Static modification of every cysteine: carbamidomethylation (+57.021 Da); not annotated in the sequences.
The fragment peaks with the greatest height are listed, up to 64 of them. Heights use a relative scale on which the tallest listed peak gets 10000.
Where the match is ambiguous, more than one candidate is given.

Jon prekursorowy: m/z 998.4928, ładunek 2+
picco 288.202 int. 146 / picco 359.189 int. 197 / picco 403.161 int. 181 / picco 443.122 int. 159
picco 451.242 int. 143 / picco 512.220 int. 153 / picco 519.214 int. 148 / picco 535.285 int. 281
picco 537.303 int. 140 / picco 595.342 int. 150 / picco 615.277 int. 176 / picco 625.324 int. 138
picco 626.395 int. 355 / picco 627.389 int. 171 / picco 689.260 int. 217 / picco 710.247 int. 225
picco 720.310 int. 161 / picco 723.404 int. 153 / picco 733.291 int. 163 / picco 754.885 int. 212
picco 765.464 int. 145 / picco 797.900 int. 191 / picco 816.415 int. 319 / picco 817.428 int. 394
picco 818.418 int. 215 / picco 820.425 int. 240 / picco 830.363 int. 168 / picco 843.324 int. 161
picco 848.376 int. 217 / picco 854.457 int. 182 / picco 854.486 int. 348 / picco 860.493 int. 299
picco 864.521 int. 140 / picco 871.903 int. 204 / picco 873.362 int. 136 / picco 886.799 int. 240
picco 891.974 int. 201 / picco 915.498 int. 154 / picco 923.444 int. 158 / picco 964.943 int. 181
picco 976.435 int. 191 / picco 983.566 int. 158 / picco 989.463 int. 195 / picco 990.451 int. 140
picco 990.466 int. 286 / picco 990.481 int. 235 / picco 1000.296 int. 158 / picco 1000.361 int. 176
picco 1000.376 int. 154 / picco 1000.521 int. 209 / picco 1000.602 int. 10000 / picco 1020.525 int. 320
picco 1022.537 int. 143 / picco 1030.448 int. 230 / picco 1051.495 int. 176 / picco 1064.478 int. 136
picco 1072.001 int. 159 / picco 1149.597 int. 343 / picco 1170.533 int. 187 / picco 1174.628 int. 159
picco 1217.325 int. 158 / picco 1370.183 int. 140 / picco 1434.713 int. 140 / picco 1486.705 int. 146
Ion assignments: 288.20: y2; 403.16: b3; 626.40: y5; 830.36: b8-H2O; 848.38: b8; 860.49: y7; 976.44: b9; 989.46: prec-H2O^2+; 1020.53: y8
Proposed peptides:
* CELSTSAVQCPHPQILR (0.90)
Mods: only the fixed ones
Monoisotopic mass: 1994.9666 Da
Matched intensity: 9%
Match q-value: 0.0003
Species: Homo sapiens

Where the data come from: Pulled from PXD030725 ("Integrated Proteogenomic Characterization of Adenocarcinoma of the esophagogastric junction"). The material is from Homo sapiens. The sample: material: esophagogastric junction tissue. enzyme=trypsin. Mass spectrometer: autoflex.